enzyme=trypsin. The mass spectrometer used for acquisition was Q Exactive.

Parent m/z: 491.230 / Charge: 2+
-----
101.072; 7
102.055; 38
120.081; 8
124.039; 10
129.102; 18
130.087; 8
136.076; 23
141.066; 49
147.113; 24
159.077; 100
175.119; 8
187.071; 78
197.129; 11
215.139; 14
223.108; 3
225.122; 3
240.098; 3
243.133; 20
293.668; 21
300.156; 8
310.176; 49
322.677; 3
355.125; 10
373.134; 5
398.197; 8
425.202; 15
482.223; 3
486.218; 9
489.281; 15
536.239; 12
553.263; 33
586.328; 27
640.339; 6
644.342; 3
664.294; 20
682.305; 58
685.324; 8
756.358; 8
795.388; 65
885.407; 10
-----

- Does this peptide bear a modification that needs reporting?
  No.

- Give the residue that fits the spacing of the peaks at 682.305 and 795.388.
  The difference is 113.083, which corresponds to leucine or isoleucine (L/I), residue mass 113.084.

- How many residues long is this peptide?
  It has 8 residues.

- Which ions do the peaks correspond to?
  147.113 -> y1 +K, 310.176 -> y2 +Y, 425.202 -> y3 +D, 553.263 -> y4 +Q, 682.305 -> y5 +E, 795.388 -> y6 +L, 398.197 -> y6^2, 187.071 -> b2 +GE, 300.156 -> b3 +L, 129.102 -> y1-18, 130.087 -> y1-17, 536.239 -> y4-17, 664.294 -> y5-18, 159.077 -> a2, 482.223 -> p-18^2, 215.139 -> EL-28 internal, 225.122 -> EL-18 internal, 243.133 -> EL internal, 355.125 -> EQD-18 internal, 373.134 -> EQD internal, 486.218 -> LEQD internal, 101.072 -> Q immonium, 102.055 -> E immonium, 136.076 -> Y immonium

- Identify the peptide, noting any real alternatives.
  GELEQDYK (high)

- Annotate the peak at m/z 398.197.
  m/z 398.197 is identified as y6^2, representing the last 6 residues (LEQDYK), charge 2+.

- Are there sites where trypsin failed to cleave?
  Missed cleavages: none.

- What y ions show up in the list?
  y1, y2, y3, y4, y5 and y6.